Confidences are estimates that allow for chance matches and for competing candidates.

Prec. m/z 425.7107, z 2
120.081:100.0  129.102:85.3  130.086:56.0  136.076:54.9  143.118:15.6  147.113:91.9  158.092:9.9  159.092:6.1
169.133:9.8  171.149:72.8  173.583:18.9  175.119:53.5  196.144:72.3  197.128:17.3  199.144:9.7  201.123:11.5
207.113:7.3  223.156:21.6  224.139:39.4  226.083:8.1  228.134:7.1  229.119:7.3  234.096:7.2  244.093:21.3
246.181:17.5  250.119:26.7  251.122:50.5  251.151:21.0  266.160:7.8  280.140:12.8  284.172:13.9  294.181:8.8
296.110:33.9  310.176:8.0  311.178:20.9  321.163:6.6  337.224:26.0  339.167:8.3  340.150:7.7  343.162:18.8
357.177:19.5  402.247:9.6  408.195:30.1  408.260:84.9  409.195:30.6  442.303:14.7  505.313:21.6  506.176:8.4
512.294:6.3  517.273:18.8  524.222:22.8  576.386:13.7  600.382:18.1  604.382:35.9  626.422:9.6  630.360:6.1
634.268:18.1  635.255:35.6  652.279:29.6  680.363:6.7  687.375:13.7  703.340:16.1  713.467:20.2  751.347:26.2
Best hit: VVQDLC[+45.9877]K (99%)
Elemental formula: C35H63N9O11S2
Theoretical neutral mass: 849.4088 Da
Matched intensity: 35%
Bond coverage: 6 of 6
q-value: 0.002
Source protein: Electron transfer flavoprotein subunit alpha, mitochondrial (Etfa, Q99LC5)
Protein positions: 63-69
Organism: Mus musculus
Measured neutral mass: 849.407 Da
Residues whose order the peaks leave open: none
Fragment ions:
120.081:100.0 [?]  129.102:85.3 [y1-H2O]  130.086:56.0 [y1-NH3]  136.076:54.9 [?]  143.118:15.6 [?]  147.113:91.9 [y1]  158.092:9.9 [?]  159.092:6.1 [?]
169.133:9.8 [?]  171.149:72.8 [a2]  173.583:18.9 [?]  175.119:53.5 [?]  196.144:72.3 [?]  197.128:17.3 [?]  199.144:9.7 [b2]  201.123:11.5 [?]
207.113:7.3 [?]  223.156:21.6 [?]  224.139:39.4 [?]  226.083:8.1 [?]  228.134:7.1 [?]  229.119:7.3 [?]  234.096:7.2 [?]  244.093:21.3 [?]
246.181:17.5 [?]  250.119:26.7 [?]  251.122:50.5 [?]  251.151:21.0 [?]  266.160:7.8 [?]  280.140:12.8 [?]  284.172:13.9 [?]  294.181:8.8 [?]
296.110:33.9 [y2]  310.176:8.0 [b3-NH3]  311.178:20.9 [?]  321.163:6.6 [?]  337.224:26.0 [?]  339.167:8.3 [?]  340.150:7.7 [?]  343.162:18.8 [int VQD]
357.177:19.5 [int QDL]  402.247:9.6 [?]  408.195:30.1 [?]  408.260:84.9 [?]  409.195:30.6 [y3]  442.303:14.7 [?]  505.313:21.6 [?]  506.176:8.4 [int QDLC[+45.9877]]
512.294:6.3 [?]  517.273:18.8 [?]  524.222:22.8 [y4]  576.386:13.7 [?]  600.382:18.1 [?]  604.382:35.9 [?]  626.422:9.6 [?]  630.360:6.1 [?]
634.268:18.1 [y5-H2O]  635.255:35.6 [y5-NH3]  652.279:29.6 [y5]  680.363:6.7 [?]  687.375:13.7 [?]  703.340:16.1 [?]  713.467:20.2 [?]  751.347:26.2 [y6]

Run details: The sample under study is from Mus musculus. Experimental condition: material: lacrimal gland; strain: NOR/LtJ (NOD-derived); health: Sjögren's disease model (dry eye); time: 38 weeks of age; extract: urea lysate, S-Trap tryptic digest. The protein sample was treated with trypsin for digestion. How were the spectra acquired? On Orbitrap Fusion ETD, using HCD.